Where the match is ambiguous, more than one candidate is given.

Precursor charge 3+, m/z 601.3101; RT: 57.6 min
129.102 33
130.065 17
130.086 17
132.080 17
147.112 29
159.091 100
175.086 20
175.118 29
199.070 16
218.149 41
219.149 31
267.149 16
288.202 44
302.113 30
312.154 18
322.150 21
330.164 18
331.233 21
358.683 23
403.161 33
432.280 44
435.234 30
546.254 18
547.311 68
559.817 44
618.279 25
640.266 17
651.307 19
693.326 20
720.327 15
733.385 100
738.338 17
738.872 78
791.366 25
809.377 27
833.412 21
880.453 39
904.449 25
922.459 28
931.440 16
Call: IPSHLTDSAFWDTLAK (almost certain, 99%)
PTMs: none; Monoisotopic mass: 1800.9046 Da; Error: +2.1 ppm; Explained intensity: 61%; Cleavages seen: 8 of 15; From protein: Uncharacterized protein (PTTT1_LOCUS10079, A0A8J9X474); Organism: Phaeodactylum tricornutum; Precursor neutral mass: 1800.908 Da; Residues whose order the peaks leave open: I1-H4, L5-A9
Peak assignments:
mz,ion
129.102,y1-H2O
130.086,y1-NH3
147.112,y1
159.091,Imm-W
218.149,y2
302.113,int. WD
312.154,int. LTD-H2O
322.150,int. PSH
330.164,int. LTD
331.233,y3
358.683,y6-NH3 2+
403.161,int. WDT
432.280,y4
435.234,b4
547.311,y5
651.307,int. PSHLTD
733.385,y6
833.412,b8-H2O
880.453,y7
904.449,b9-H2O
922.459,b9

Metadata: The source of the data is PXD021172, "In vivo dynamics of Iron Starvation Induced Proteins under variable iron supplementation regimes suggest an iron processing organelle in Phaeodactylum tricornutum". The biological source of the sample is Phaeodactylum tricornutum. Experimental condition: material: cells. Digestion: trypsin. Note that the instrument was Q Exactive Plus.